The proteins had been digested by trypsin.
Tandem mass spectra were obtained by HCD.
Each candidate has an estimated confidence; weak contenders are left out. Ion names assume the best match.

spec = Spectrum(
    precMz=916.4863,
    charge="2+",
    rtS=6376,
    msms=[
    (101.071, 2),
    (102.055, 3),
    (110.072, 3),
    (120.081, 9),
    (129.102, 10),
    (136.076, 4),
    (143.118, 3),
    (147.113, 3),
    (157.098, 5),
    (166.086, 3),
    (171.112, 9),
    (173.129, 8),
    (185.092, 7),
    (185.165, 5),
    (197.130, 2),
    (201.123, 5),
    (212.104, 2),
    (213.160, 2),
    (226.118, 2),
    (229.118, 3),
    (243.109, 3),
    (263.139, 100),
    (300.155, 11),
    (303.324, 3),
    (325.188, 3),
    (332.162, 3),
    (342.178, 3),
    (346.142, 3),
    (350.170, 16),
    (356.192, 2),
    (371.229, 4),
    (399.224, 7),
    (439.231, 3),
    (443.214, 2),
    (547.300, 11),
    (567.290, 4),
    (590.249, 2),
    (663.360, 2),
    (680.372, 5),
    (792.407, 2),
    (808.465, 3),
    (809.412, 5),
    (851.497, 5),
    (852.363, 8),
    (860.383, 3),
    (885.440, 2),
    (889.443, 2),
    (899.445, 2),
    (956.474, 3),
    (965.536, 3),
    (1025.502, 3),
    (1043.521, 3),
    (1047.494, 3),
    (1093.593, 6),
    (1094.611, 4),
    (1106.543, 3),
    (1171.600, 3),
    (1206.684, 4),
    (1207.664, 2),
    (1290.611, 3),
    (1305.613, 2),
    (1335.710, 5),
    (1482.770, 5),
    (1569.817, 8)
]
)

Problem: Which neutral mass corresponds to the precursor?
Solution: By the relation M = (m/z − 1.00728) × 2, M is 1830.958 Da.

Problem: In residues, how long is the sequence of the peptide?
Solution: It has 16 residues.

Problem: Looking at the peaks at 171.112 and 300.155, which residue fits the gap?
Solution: Observed difference: 129.043. Matching residue: glutamate (E). Residue mass: 129.043.

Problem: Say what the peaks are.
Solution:
166.086: y1
263.139: y2
350.170: y3
171.112: b2
300.155: b3
399.224: b4
851.497: b8
965.536: b9
1093.593: b10
547.300: b10^2+
1206.684: b11
1335.710: b12
1482.770: b13
1569.817: b14
332.162: y3-18
143.118: a2
371.229: a4
157.098: SP-28 internal
185.092: SP internal
201.123: EV-28 internal
226.118: PQ internal
229.118: EV internal
243.109: NQ internal
325.188: PQV internal
342.178: QVN internal
356.192: NQI internal
439.231: PQVN internal
567.290: PQVNQ internal
680.372: PQVNQI internal
101.071: Imm-Q
102.055: Imm-E
120.081: Imm-F

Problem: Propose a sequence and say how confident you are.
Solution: VAEVKPQVNQIEFSPF
Posterior probability: 99%
Next best: none in contention

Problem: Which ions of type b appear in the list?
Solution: b2, b3, b4, b8, b9, b10, b11, b12, b13 and b14.

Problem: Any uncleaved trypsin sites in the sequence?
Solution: Missed cleavages: none.